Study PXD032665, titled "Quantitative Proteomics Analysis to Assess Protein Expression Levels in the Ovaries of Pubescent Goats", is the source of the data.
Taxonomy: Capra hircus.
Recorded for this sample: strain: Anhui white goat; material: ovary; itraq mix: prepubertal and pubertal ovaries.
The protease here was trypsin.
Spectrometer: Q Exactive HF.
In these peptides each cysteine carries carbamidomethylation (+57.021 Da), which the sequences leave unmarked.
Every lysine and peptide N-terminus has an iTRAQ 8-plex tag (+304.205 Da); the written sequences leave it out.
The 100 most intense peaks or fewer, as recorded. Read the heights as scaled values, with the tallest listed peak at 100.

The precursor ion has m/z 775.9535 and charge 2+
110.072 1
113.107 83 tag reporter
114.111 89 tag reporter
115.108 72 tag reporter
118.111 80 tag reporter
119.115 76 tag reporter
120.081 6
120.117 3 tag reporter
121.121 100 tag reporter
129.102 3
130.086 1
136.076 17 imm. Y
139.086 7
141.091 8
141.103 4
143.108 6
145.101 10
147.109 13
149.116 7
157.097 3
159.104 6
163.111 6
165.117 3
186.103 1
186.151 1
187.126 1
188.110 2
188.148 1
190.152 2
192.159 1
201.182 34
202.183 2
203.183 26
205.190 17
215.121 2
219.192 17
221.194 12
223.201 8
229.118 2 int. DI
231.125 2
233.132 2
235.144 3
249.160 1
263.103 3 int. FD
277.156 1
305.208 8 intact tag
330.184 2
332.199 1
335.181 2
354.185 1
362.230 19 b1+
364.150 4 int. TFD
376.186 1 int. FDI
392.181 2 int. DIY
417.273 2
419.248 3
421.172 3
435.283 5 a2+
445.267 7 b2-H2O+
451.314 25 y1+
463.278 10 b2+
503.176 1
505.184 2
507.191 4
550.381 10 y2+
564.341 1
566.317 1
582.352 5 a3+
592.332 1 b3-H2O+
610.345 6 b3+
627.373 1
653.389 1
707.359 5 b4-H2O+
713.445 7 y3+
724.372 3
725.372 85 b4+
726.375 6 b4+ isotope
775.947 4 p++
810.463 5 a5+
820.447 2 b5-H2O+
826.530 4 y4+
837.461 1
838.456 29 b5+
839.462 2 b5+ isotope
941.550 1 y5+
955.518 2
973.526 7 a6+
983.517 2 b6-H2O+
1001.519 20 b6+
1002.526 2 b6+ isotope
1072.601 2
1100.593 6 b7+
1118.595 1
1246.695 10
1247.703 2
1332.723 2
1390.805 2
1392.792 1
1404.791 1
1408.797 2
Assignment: GTFDIYVK
Assignment confidence: 0.99
Modified residues: only the fixed ones
Chemical formula: C59[13C]14H115N15[15N]2O19
Calculated monoisotopic mass: 1549.8966 Da
Matched intensity: 75%
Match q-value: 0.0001